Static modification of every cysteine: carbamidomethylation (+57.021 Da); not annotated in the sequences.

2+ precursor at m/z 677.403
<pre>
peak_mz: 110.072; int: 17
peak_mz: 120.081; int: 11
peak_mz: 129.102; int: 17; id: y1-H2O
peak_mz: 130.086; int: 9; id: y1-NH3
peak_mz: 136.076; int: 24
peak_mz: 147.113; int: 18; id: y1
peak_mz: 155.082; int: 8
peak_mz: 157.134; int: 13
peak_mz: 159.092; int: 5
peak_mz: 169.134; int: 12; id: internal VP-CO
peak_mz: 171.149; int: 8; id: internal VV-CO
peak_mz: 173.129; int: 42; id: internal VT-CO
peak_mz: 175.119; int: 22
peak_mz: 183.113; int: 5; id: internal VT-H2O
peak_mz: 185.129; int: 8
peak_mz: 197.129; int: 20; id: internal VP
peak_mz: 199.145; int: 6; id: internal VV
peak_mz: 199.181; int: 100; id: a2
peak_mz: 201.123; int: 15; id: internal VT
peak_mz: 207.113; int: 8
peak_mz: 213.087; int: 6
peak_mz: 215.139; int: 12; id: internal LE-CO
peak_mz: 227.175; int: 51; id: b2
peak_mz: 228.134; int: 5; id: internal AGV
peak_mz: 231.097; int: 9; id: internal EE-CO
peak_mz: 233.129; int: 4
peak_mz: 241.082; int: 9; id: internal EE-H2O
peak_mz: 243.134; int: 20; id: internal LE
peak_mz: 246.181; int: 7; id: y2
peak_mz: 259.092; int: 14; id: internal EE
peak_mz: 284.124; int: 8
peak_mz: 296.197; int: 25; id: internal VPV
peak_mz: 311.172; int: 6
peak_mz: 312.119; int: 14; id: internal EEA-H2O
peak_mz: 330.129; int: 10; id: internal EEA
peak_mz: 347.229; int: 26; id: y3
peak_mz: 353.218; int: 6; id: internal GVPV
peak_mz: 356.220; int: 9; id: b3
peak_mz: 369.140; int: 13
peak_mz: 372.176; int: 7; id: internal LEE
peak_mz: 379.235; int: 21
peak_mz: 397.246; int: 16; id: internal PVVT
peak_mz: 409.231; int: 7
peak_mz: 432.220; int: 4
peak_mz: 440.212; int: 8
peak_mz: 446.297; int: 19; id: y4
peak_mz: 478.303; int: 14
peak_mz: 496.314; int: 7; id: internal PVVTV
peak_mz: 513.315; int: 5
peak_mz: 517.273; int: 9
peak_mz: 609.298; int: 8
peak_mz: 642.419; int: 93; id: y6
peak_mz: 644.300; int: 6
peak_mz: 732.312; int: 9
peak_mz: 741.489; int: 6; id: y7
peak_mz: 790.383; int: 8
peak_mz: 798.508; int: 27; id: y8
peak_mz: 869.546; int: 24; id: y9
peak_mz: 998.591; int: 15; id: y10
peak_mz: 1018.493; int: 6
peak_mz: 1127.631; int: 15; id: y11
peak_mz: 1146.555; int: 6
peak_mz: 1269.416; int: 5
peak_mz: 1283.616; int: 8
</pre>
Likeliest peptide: LLEEAGVPVVTVK
Conf.: 0.99
Share of listed intensity explained: 71%
Backbone bonds with an ion: 10 of 12
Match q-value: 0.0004

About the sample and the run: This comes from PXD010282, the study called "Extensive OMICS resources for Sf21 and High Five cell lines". Species in the dataset: Spodoptera frugiperda and Trichoplusia ni. Sample conditions: strain: Sf21; material: cells; extract: tryptic peptides, high pH reversed-phase prefractionated; method: MaxQuant Andromeda peak list, HCD FTMS. The enzyme used for digestion was trypsin. Fragment m/z values are singly charged equivalents where a charge could be assigned, and as recorded otherwise.